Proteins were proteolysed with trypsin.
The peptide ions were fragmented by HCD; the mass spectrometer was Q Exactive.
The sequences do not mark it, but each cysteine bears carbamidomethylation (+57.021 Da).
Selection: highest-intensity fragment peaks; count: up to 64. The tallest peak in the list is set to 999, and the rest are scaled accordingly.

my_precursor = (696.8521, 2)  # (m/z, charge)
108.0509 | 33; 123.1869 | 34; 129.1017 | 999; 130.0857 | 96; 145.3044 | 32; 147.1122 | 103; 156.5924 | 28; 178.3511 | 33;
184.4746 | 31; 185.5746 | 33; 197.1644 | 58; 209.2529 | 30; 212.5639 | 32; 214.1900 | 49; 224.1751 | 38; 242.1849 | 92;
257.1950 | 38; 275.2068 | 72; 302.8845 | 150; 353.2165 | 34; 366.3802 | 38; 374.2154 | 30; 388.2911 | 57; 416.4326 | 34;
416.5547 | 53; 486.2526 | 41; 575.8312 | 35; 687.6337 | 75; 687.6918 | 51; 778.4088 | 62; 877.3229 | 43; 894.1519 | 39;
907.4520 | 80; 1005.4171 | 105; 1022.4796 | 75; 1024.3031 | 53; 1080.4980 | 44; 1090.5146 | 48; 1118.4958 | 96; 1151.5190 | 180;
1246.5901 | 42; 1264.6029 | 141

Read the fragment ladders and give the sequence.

The precursor ion (m/z 696.8521, charge 2+) has a neutral mass of 1391.690 Da.

y ladder, read from the C-terminal end, beginning with water plus a proton (19.018):
y1 147.1122: +128.0944 = K
y2 275.2068: +128.0946 = K
y3 388.2911: +113.0843 = L/I
y ion 778.4088: +390.1177 = a stretch of undetermined residues
y ion 907.4520: +129.0432 = E
y ion 1022.4796: +115.0276 = D
y ion 1151.5190: +129.0394 = E
y ion 1264.6029: +113.0839 = L/I
Last y ion to MH+: 128.09 = K

Stepping through the b ions from the N-terminus, beginning from a proton (1.007):
b2 242.1849: +241.1776 = a gap that may be K + L/I (this step gives no order)
b4 486.2526: +244.0677 = a gap that may be D + E (this step gives no order)
b ion 1005.4171: +519.1645 = a stretch of undetermined residues
b ion 1118.4958: +113.0787 = L/I
b ion 1246.5901: +128.0943 = K
From the final b ion to the whole peptide (MH+ minus water): 128.10 = K

So far the sequence reads KLEDE[gap 390.1177]LKK, with masses in place of the unread parts. Read L as L or I.

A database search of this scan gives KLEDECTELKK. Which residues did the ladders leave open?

390.1177 Da is C[+57.0215]TE, whose residues add up to 390.121.
Whole peptide: calculated 1391.697 Da, measured 1391.690.

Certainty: 99%
Fragment matches: {"y1-H2O": 129.1017, "y9": 1151.5190, "y10": 1264.6029, "b8": 1005.4171, "y1": 147.1122, "y1-NH3": 130.0857, "b9": 1118.4958, "b2": 242.1849, "y7": 907.4520, "y8": 1022.4796, "y2": 275.2068, "y6": 778.4088, "y3": 388.2911, "a2": 214.1900, "b10": 1246.5901, "b4": 486.2526, "y2-H2O": 257.1950, "b2-H2O": 224.1751, "b3-H2O": 353.2165}